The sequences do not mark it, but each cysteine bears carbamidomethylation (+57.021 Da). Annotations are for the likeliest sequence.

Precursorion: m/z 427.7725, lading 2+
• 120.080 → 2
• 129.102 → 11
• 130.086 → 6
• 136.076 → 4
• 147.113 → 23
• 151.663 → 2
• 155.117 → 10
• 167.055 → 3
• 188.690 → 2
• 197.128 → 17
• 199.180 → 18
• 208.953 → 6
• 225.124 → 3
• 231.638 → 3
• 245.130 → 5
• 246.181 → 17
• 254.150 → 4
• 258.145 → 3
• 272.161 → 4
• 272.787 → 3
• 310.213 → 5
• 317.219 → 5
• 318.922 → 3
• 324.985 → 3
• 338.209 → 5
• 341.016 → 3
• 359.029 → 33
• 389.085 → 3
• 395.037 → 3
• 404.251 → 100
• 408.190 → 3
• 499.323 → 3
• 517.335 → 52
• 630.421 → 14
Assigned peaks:
  147.11 y1
  246.18 y2
  317.22 y3
  404.25 y4
  517.34 y5
  630.42 y6
  225.12 b2
  338.21 b3
  129.10 y1-H2O
  130.09 y1-NH3
  499.32 y5-H2O
  197.13 a2
  310.21 a3
  254.15 internal ISA-H2O
  258.15 internal SAV
  272.16 internal ISA
Proposed sequence: (pyro)-QLLISAVK
How sure: 0.99
Modifications: cyclisation to pyroglutamate on the N-terminus | Calculated mass: 853.5273 Da | Mass error: +3.7 ppm | Intensity explained: 72% | Bonds covered: 6 of 7 | Protein: Ribonuclease P protein subunit p14 (RPP14, O95059) | Protein's organism: Homo sapiens | Measured neutral mass: 853.530 Da

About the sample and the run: In terms of species, the sample is from Homo sapiens. Protein digestion was performed with trypsin. The spectra were recorded with HCD fragmentation.